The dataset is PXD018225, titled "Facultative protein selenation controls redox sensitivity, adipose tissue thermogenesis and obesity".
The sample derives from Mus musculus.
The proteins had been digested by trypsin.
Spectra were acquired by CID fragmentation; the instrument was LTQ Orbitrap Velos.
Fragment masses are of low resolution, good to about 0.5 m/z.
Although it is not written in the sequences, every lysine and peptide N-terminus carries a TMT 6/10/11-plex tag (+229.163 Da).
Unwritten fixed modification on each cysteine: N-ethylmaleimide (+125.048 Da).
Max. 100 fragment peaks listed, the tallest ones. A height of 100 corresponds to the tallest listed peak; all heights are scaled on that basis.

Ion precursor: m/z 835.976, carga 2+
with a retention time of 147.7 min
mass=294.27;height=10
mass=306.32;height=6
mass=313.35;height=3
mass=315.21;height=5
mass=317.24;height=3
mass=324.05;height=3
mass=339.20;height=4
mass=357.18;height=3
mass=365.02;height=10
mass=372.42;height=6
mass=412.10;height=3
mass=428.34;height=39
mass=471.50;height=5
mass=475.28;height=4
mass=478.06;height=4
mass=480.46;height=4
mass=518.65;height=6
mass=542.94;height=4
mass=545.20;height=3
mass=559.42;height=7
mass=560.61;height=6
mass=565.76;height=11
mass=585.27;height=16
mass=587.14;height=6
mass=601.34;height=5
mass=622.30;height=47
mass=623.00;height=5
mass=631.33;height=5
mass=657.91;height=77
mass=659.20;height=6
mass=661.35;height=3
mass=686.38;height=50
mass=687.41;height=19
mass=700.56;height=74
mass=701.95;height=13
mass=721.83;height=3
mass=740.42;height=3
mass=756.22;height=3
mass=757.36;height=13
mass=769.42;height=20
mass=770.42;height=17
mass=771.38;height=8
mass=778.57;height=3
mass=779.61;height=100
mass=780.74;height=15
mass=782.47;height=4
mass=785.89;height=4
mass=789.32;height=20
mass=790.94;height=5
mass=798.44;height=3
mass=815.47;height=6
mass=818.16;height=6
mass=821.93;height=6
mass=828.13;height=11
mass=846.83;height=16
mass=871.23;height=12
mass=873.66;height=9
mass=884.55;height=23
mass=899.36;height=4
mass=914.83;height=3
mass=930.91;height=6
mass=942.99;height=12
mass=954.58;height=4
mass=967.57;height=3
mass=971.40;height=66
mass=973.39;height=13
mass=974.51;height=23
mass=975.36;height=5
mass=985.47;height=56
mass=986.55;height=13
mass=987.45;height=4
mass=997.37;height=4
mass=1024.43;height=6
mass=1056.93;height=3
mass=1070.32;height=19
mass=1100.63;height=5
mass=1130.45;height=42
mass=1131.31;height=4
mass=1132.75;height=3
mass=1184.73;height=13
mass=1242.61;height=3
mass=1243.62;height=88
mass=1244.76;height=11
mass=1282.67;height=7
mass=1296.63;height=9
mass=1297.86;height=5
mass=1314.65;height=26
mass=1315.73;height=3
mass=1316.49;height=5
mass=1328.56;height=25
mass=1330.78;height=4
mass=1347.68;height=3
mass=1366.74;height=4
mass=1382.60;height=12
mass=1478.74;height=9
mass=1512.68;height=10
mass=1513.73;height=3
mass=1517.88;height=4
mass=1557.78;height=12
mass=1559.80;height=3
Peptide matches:
1) LCDAVDVLLSLR - 0.99
Modifications: only the fixed ones | Chemical formula: C71[13C]4H128N17[15N]O22S | Organism: Mus musculus | Precursor neutral mass: 1669.937 Da | Order not shown by the fragments: S10-R12
Labelled peaks: 700.56: y6, 971.40: b6, 985.47: y9, 686.38: b3, 1328.56: y11, 687.41: b3 13C, 1070.32: b7, 757.36: b4, 986.55: y9 13C, 1478.74: b11-H2O, 1296.63: b9, 815.47: y7, 1100.63: y10, 601.34: y5, 315.21: a1, 967.57: y9-H2O, 798.44: y7-NH3, 357.18: y3-H2O